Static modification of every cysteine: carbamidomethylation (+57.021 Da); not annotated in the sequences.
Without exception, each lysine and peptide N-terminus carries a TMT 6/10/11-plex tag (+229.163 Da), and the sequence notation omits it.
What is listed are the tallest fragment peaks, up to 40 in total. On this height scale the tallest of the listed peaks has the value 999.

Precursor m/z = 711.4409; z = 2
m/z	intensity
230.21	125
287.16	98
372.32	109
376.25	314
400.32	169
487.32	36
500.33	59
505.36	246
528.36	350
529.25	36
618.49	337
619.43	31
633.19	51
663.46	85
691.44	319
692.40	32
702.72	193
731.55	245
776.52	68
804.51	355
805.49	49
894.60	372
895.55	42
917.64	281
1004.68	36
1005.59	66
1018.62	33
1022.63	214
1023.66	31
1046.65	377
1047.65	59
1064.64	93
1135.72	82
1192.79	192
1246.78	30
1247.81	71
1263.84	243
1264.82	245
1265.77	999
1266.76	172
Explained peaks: 287.16 b1, 372.32 a2, 376.25 y1, 400.32 b2, 487.32 y2-18, 500.33 a3, 505.36 y2, 528.36 b3, 529.25 b3+i, 618.49 y3, 619.43 y3+i, 663.46 a4, 691.44 b4, 692.40 b4+i, 702.72 precursor-18(2+), 731.55 y4, 776.52 a5, 804.51 b5, 805.49 b5+i, 894.60 y5, 895.55 y5+i, 917.64 b6, 1004.68 y6-18, 1005.59 y6-17, 1018.62 a7, 1022.63 y6, 1023.66 y6+i, 1046.65 b7, 1047.65 b7+i, 1135.72 y7
Sequence: GLQYLLEK, probability 99%
Formula: C61[13C]8H114N12[15N]2O17
Monoisotopic mass: 1420.8695 Da
Matched intensity: 68%
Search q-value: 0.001
Taxon: Mus musculus
Neutral mass: 1420.867 Da
Order taken from the database: none

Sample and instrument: The specimen is from Mus musculus. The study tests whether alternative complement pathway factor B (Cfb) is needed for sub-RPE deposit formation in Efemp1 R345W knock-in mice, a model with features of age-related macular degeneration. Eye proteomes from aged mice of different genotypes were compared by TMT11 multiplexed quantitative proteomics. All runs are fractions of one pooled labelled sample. Digested with trypsin. Recorded with CID fragmentation (instrument: Orbitrap Fusion Lumos). Fragment m/z values are accurate only to about 0.5.